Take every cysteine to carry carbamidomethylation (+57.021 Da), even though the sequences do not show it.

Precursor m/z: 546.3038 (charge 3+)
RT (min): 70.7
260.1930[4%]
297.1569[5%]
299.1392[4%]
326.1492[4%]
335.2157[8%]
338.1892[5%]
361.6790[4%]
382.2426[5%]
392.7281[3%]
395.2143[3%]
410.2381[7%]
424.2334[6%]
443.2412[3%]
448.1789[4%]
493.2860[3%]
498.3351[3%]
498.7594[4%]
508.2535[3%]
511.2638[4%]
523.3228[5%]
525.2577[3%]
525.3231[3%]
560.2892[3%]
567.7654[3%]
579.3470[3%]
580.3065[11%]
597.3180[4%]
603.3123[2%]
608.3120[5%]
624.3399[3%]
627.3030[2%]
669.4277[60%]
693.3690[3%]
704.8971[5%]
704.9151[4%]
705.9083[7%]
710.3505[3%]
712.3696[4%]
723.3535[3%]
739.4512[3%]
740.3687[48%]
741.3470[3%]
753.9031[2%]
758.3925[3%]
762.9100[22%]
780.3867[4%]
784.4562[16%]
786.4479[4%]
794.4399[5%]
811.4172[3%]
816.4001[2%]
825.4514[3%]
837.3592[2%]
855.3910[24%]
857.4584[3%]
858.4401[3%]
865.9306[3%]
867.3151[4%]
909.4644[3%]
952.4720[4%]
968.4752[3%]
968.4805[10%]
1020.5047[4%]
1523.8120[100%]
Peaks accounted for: y2 +LK (260.1930), y6 (669.4277), y6^2 (335.2157), y7 +D (784.4562), y7^2 (392.7281), y13^2 (704.8971), y14 +D (1523.8120), b7 (740.3687), b9 +ID (968.4805), y14-NH3^2 (753.9031), b4-H2O (424.2334), b6-H2O (608.3120), b7-NH3 (723.3535), b7-H2O^2 (361.6790), a7 (712.3696), int PAQ (297.1569), int PAQL (410.2381), int PAQLL (523.3228)
Rank 1: IDGRPSNIDPAQLLK
How sure: 0.85
Modified residues: none | Elemental formula: C71H121N21O23 | Calculated monoisotopic mass: 1635.8944 Da | Precursor error: -3.0 ppm | Bonds covered: 6 of 14 | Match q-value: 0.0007 | Cleavage: one end was not made by the enzyme | Order not fixed by the main ion series: G3-N7, P10-L13, L14-K15

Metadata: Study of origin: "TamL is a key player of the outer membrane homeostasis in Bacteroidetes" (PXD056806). Species: Flavobacterium johnsoniae. The sample: medium: CYE medium. Digested with trypsin. Source instrument: timsTOF Pro.